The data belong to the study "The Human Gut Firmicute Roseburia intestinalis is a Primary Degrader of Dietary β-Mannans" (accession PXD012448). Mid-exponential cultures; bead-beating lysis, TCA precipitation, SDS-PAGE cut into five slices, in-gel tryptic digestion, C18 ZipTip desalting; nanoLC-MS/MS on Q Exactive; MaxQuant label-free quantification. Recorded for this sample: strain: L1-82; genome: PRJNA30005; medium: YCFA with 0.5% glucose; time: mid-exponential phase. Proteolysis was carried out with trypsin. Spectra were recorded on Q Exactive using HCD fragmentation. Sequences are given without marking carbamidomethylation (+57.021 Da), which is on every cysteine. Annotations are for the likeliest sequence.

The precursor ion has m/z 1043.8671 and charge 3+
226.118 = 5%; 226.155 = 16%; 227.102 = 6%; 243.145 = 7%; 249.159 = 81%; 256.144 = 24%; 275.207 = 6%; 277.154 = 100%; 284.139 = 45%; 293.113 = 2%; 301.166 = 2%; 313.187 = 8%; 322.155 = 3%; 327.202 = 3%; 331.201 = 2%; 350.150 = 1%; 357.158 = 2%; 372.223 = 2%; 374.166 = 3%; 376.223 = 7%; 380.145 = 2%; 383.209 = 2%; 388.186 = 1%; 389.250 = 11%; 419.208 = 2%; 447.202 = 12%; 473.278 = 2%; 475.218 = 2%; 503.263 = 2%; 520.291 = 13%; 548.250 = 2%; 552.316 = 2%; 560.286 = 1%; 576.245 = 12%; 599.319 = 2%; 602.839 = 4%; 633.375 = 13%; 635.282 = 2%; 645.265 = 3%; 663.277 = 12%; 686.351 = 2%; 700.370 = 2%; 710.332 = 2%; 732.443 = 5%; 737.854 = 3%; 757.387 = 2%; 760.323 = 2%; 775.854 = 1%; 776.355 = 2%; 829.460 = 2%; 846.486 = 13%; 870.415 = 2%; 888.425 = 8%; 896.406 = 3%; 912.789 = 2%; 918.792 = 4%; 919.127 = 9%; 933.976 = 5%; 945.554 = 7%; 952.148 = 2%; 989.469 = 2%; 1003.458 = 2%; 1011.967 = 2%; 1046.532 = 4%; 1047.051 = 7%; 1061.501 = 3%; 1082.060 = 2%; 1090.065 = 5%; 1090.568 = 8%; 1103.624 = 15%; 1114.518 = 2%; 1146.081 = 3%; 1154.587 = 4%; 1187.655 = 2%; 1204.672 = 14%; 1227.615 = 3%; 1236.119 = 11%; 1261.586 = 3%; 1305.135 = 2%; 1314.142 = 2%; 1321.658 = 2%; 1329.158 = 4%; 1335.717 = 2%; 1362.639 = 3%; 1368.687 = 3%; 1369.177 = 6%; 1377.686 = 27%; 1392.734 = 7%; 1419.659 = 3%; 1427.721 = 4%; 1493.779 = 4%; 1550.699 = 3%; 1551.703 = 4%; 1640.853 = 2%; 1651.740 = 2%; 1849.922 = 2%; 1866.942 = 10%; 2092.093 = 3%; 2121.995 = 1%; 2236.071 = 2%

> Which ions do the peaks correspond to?
226.155: int(PK)
227.102: int(PE)
243.145: int(NK)
249.159: a2
256.144: int(PW-CO)
275.207: y2
277.154: b2
284.139: int(PW)
293.113: int(YE)
313.187: int(SPK)
322.155: int(WY-CO)
327.202: int(NVL)
350.150: int(WY)
372.223: y3-NH3
376.223: b3
380.145: int(YES)
383.209: int(VPW)
389.250: y3
447.202: int(PWY)
473.278: b4
475.218: int(PEFT)
503.263: y4-NH3
520.291: y4
552.316: y10^2+
576.245: int(PWYE)
599.319: int(PKPEF)
602.839: y11^2+
633.375: y5
663.277: int(PWYES)
700.370: int(PKPEFT)
732.443: y6
829.460: y7-NH3
846.486: y7
918.792: y24^3+
919.127: y24^3+ isotope
933.976: y17^2+
945.554: y8
1090.065: y20^2+
1090.568: y20^2+ isotope
1103.624: y10
1146.081: y21-NH3^2+
1154.587: y21^2+
1187.655: y11-NH3
1204.672: y11
1227.615: y22-NH3^2+
1236.119: y22^2+
1329.158: y23^2+
1335.717: y12
1368.687: y24-H2O^2+
1369.177: y24-NH3^2+
1377.686: y24^2+
1392.734: y13
1493.779: y14
1640.853: y15
1849.922: y17-NH3
1866.942: y17
2092.093: y19

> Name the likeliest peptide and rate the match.
LYVPWYESPKPEFTGMTGTVNVLMNKK 99%